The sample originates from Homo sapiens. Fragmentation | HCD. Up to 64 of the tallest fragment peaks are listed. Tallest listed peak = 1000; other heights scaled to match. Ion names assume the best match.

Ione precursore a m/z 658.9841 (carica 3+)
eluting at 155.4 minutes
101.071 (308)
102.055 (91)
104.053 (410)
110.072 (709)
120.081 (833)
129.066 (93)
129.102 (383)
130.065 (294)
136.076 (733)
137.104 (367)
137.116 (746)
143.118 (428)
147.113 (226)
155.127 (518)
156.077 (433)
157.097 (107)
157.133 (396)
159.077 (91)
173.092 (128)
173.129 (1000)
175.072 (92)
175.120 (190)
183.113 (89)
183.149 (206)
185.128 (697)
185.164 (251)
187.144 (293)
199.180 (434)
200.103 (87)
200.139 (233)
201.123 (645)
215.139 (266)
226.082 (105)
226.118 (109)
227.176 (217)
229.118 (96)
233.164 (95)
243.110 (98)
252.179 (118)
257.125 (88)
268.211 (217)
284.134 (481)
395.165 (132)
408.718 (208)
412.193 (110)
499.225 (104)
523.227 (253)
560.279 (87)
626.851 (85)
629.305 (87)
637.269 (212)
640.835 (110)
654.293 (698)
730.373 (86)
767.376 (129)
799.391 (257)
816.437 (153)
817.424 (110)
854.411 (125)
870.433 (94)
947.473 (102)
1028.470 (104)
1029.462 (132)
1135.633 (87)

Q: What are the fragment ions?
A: 156.077 is y1, 284.134 is y3, 412.193 is y4, 654.293 is y6, 767.376 is y7, 854.411 is y8, 1028.470 is y10, 185.128 is b2, 816.437 is b8, 947.473 is b9, 395.165 is y4-NH3, 523.227 is y5-NH3, 637.269 is y6-NH3, 629.305 is b6-NH3, 799.391 is b8-NH3, 157.133 is a2, 257.125 is internal-QGA, 101.071 is imm Q, 104.053 is imm M, 110.072 is imm H

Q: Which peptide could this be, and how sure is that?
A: LASLM(ox)NLGMSSSLNQQGAH, 95%